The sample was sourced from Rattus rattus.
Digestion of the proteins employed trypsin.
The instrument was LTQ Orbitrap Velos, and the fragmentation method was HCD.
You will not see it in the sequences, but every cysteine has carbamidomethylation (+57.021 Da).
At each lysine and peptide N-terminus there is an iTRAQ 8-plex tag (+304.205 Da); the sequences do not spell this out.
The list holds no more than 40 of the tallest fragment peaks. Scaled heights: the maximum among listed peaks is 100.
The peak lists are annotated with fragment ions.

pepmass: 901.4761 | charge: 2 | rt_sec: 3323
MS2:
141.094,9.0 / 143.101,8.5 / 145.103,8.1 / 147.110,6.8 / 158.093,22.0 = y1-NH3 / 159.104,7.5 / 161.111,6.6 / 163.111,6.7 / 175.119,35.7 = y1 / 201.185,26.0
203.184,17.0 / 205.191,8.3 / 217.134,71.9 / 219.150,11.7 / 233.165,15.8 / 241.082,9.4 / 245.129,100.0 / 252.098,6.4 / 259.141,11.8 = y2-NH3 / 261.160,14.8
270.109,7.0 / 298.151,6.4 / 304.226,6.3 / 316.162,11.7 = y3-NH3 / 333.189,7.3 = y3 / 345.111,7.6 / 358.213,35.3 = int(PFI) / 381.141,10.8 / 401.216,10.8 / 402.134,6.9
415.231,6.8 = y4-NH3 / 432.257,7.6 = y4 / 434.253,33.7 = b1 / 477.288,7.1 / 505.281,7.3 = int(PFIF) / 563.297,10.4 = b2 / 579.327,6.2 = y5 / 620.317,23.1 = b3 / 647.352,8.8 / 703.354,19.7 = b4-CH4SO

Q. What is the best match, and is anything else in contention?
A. EEGM[Oxidation]VPFIFVGTR
Confidence in the match: secure, 99%

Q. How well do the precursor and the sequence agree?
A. Expected m/z 901.4766; deviation -0.6 ppm.

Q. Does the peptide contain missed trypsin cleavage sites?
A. Zero missed sites.